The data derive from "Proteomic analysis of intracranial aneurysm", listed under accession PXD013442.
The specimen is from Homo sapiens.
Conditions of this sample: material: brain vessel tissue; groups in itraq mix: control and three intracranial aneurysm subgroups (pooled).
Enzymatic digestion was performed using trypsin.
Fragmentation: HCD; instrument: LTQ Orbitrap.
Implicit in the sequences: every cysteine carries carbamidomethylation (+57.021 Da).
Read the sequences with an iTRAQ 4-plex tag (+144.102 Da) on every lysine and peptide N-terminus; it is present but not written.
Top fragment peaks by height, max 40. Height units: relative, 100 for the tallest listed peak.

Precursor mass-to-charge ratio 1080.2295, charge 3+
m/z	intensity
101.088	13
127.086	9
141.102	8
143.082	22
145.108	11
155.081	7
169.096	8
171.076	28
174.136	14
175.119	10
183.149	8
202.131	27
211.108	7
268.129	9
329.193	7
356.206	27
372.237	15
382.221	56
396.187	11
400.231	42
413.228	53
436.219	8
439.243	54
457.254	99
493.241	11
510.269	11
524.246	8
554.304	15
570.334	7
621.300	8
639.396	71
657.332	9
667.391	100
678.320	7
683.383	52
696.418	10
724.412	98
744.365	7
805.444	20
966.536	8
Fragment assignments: y1+ +R at 175.119, y3+ +GP at 329.193, y6+ +GIA at 570.334, y7+ +P(ox) at 683.383, y10+ +P(ox)GL at 966.536, y16++ at 805.444, b1+ +G at 202.131, b3+ +PT at 400.231, b4+ +G at 457.254, b5+ +P at 554.304, b6+ +I at 667.391, b7+ +G at 724.412, b3-H2O+ at 382.221, b4-H2O+ at 439.243, a1+ at 174.136, a3+ at 372.237, a6+ at 639.396, a7+ at 696.418, internal-GP-CO at 127.086, internal-PA-CO at 141.102, internal-P(ox)G-CO at 143.082, internal-GP at 155.081, internal-PA at 169.096, internal-P(ox)G at 171.076, internal-PP(ox) at 211.108, internal-GPP(ox) at 268.129, internal-P(ox)GPAG at 396.187, internal-PP(ox)GPA at 436.219, internal-PP(ox)GPAG at 493.241, internal-P(ox)GPAGQ at 524.246, internal-P(ox)GDKGE at 744.365, whole tag at 145.108
Call: GPTGPIGPP(ox)GPAGQP(ox)GDKGEGGAP(ox)GLP(ox)GIAGPR
How sure: 30%
Could also be: nothing close
Precursor neutral mass: 3237.667 Da